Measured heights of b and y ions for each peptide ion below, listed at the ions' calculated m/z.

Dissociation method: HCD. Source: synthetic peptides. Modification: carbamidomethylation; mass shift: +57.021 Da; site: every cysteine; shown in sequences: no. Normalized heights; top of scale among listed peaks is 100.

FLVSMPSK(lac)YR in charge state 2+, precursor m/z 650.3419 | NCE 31
175.119	11	y1
261.160	89	b2
338.182	4	y2
360.228	7	b3
361.695	8	y5^2
427.215	4	y6^2
447.260	5	b4
520.266	2	y8^2
538.298	2	y3
578.301	1	b5
625.330	3	y4
722.383	100	y5
853.424	19	y6
940.456	73	y7
1039.524	47	y8
1152.608	3	y9

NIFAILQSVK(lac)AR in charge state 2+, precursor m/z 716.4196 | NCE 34
175.119	45	y1
228.134	70	b2
246.156	12	y2
375.203	48	b3
446.240	38	b4
446.272	12	y3
545.341	10	y4
559.324	11	b5
632.373	40	y5
672.408	5	b6
760.431	73	y6
873.515	100	y7
986.599	58	y8
1057.636	58	y9
1204.705	81	y10

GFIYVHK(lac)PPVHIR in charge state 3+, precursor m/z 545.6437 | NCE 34
175.119	11	y1
205.097	13	b2
213.135	1	y3^2
288.203	3	y2
311.195	1	y5^2
318.181	7	b3
359.722	7	y6^2
425.262	8	y3
459.780	5	y7^2
481.245	1	b4
524.330	2	y4
528.309	16	y8^2
577.843	4	y9^2
580.313	1	b5
621.383	13	y5
659.375	6	y10^2
715.917	4	y11^2
717.372	1	b6
718.436	100	y6
917.488	2	b7
918.552	21	y7
1055.611	8	y8
1154.679	1	y9

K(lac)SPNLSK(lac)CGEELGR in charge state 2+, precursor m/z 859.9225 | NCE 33
175.119	49	y1
232.140	52	y2
288.155	87	b2
345.224	50	y3
385.208	13	b3
474.267	44	y4
499.251	22	b4
510.743	7	y8^2
603.310	17	y5
612.335	47	b5
660.331	100	y6
699.367	6	b6
1374.621	16	b11

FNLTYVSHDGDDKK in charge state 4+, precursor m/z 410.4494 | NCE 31
138.108	2	y2^2
147.113	87	y1
195.621	33	y3^2
262.119	100	b2
275.208	63	y2
281.645	5	y5^2
301.139	3	y8^3
334.161	4	y9^3
339.159	6	y6^2
388.516	3	y10^3
390.235	25	y3
407.688	23	y7^2
422.198	2	y11^3
451.204	71	y8^2
500.738	96	y9^2
562.283	11	y5
582.270	33	y10^2
632.794	17	y11^2
639.314	80	b5
677.310	51	y6
738.382	1	b6
814.369	8	y7
901.401	25	y8
1000.469	9	y9

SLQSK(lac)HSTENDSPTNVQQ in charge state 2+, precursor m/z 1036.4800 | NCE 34
147.076	44	y1
201.123	24	b2
275.135	84	y2
329.182	29	b3
374.203	13	y3
416.214	31	b4
488.246	7	y4
616.330	14	b5
650.294	10	b11^2
686.347	36	y6
753.389	76	b6
840.421	38	b7
899.416	18	b16^2
941.469	15	b8
1070.511	45	b9
1184.554	32	b10
1299.581	83	b11
1386.613	100	b12
1584.714	11	b14
1698.757	24	b15
1797.825	10	b16

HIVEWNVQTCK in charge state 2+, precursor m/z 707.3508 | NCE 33
147.113	10	y1
251.150	89	b2
307.143	29	y2
350.219	19	b3
408.191	30	y3
439.730	3	b7^2
479.261	16	b4
536.250	26	y4
635.318	15	y5
665.341	6	b5
749.361	17	y6
779.383	20	b6
878.452	17	b7
935.440	29	y7
1006.510	5	b8
1064.483	24	y8
1163.551	100	y9
1276.635	17	y10

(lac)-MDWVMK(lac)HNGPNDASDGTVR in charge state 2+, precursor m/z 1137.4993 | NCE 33
175.119	38	y1
432.257	100	y4
634.315	15	y6
670.792	18	b10^2
705.353	59	y7
1031.475	16	y10
1088.497	52	y11
1202.540	34	y12
1339.599	25	y13
1340.576	46	b10

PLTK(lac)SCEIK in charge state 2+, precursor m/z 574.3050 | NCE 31
147.113	100	y1
211.144	70	b2
256.658	3	b4^2
260.197	58	y2
300.174	6	b5^2
312.192	15	b3
318.655	2	y5^2
389.239	8	y3
512.308	20	b4
525.779	6	y8^2
599.340	1	b5
759.371	5	b6
836.418	2	y6

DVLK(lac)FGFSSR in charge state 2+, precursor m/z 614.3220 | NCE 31
175.119	54	y1
215.103	52	b2
262.151	7	y2
328.187	9	b3
349.183	10	y3
350.674	2	y6^2
366.700	4	b6^2
450.732	9	y7^2
496.251	13	y4
507.274	6	y8^2
527.266	4	b9^2
528.303	5	b4
553.273	65	y5
700.341	100	y6
732.393	38	b6
879.461	2	b7
900.457	57	y7
1013.541	23	y8

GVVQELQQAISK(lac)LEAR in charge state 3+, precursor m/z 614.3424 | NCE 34
157.097	11	b2
175.119	7	y1
244.645	1	y4^2
246.156	17	y2
256.166	7	b3
344.703	2	y5^2
375.199	14	y3
384.224	3	b4
388.219	6	y6^2
444.761	1	y7^2
480.280	1	y8^2
488.283	26	y4
513.267	6	b5
608.338	2	y10^2
626.351	7	b6
688.399	19	y5
754.409	6	b7
775.431	100	y6
793.431	1	y13^2
882.468	5	b8
888.515	43	y7
953.505	7	b9
959.552	24	y8
1066.589	1	b10
1087.611	11	y9
1215.669	5	y10
1328.753	2	y11
1457.796	1	y12

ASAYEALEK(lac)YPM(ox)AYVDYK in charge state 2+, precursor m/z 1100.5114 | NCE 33
147.113	32	y1
159.076	9	b2
230.114	26	b3
310.176	56	y2
425.203	44	y3
522.219	32	b5
524.271	27	y4
593.257	27	b6
687.335	26	y5
706.341	15	b7
758.372	38	y6
1002.460	100	y8
1035.499	13	b9
1165.523	52	y9
1494.682	14	y11

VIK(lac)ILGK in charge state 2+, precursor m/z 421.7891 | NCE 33
147.113	61	y1
204.134	60	y2
213.160	20	b2
317.218	88	y3
372.255	14	y6^2
413.276	28	b3
430.302	63	y4
630.419	100	y5
743.503	52	y6